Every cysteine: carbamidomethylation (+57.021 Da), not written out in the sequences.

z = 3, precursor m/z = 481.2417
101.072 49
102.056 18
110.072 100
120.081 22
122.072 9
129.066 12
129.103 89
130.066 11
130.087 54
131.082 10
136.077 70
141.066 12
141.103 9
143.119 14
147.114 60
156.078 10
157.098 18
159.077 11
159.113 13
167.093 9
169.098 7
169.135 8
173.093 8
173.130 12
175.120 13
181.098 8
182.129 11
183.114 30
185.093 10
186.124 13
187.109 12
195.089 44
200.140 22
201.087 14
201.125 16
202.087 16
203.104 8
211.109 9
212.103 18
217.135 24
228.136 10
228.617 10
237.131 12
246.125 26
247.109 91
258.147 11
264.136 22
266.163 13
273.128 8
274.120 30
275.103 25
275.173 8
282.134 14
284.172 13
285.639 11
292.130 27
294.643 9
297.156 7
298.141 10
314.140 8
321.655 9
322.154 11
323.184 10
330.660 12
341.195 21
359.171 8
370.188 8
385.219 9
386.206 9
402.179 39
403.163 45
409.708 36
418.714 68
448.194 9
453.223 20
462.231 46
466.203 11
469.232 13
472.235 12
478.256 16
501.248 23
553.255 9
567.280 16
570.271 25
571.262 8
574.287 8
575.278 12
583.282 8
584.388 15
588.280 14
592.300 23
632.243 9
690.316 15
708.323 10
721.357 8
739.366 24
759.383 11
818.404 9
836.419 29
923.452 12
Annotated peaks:
- 147.114: y1 +K
- 284.172: y2 +H
- 341.195: y3 +G
- 478.256: y4 +H
- 592.300: y5 +N
- 739.366: y6 +F
- 370.188: y6++
- 836.419: y7 +P
- 418.714: y7++
- 923.452: y8 +S
- 462.231: y8++
- 292.130: b2 +QY
- 129.103: y1-H2O
- 130.087: y1-NH3
- 266.163: y2-H2O
- 323.184: y3-H2O
- 575.278: y5-NH3
- 453.223: y8-H2O++
- 567.280: y10-NH3++
- 274.120: b2-H2O
- 275.103: b2-NH3
- 402.179: b3-H2O
- 403.163: b3-NH3
- 501.248: b4-H2O
- 588.280: b5-H2O
- 571.262: b10-NH3++
- 101.072: a1
- 264.136: a2
- 721.357: prec++
- 157.098: internal SP-CO
- 159.113: internal VS-CO
- 167.093: internal HG-CO
- 169.098: internal VS-H2O
- 185.093: internal SP
- 187.109: internal VS
- 195.089: internal HG
- 200.140: internal QV-CO
- 228.136: internal QV
- 359.171: internal PFN
- 553.255: internal PFNHG
- 690.316: internal PFNHGH
- 110.072: immonium H
- 120.081: immonium F
- 136.077: immonium Y
Peptide: QYQVSPFNHGHK (firm)
Modified residues: none; Calculated monoisotopic mass: 1440.6898 Da; From protein: Delta-1-pyrroline-5-carboxylate dehydrogenase, mitochondrial (ALDH4A1, P30038); Protein positions: 79-90; Precursor neutral mass: 1440.703 Da

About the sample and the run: The sample was prepared from Homo sapiens. The sample: method: Q Exactive, LC-MS/MS. The data were collected using HCD fragmentation.